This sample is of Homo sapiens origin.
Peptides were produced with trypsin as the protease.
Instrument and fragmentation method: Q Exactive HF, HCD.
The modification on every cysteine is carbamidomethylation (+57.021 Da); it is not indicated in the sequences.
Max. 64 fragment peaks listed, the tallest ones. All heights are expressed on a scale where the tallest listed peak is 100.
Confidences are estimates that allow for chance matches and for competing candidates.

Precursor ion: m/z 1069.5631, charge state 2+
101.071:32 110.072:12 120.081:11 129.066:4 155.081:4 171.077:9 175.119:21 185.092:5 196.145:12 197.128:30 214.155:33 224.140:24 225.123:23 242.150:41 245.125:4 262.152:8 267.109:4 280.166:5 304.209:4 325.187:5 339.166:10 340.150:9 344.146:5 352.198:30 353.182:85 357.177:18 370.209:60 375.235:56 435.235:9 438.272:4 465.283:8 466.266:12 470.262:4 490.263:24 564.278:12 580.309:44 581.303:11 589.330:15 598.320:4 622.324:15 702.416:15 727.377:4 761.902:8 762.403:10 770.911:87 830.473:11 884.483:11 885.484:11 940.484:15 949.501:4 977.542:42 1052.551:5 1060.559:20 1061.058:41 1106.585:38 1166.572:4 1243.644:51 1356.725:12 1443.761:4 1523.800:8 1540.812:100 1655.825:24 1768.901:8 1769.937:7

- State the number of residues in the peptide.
  18 residues long.

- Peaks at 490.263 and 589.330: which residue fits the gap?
  The two peaks differ by 99.067; this matches valine (V), residue mass 99.068.

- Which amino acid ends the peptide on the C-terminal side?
  Arginine, symbol R.

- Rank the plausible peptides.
  #1 QLQIDPSLHEFQLVDLSR: 99%

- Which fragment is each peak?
  y1 = 175.119, y2 = 262.152, y3 = 375.235, y4 = 490.263, y5 = 589.330, y6 = 702.416, y7 = 830.473, y8 = 977.542, y9 = 1106.585, y10 = 1243.644, y10++ = 622.324, y11 = 1356.725, y12 = 1443.761, y13 = 1540.812, y13++ = 770.911, y14 = 1655.825, b2 = 242.150, b3 = 370.209, b5 = 598.320, b10++ = 581.303, y2-NH3 = 245.125, y13-H2O++ = 761.902, y13-NH3++ = 762.403, y16-NH3++ = 940.484, b2-H2O = 224.140, b2-NH3 = 225.123, b3-H2O = 352.198, b3-NH3 = 353.182, b4-H2O = 465.283, b4-NH3 = 466.266, b5-H2O = 580.309, a1 = 101.071, a2 = 214.155, parent-H2O++ = 1060.559, parent-NH3++ = 1061.058, int(PS) = 185.092, int(HE) = 267.109, int(QID) = 357.177, int(PSLH) = 435.235, int(LQID) = 470.262, int(PSLHE) = 564.278, imm H = 110.072, imm F = 120.081

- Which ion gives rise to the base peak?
  The identity of the m/z 1540.812 peak is y13: the last 13 residues (PSLHEFQLVDLSR), charge 1+.

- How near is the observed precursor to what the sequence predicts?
  The calculated m/z is 1069.5657, so the error is -2.4 ppm.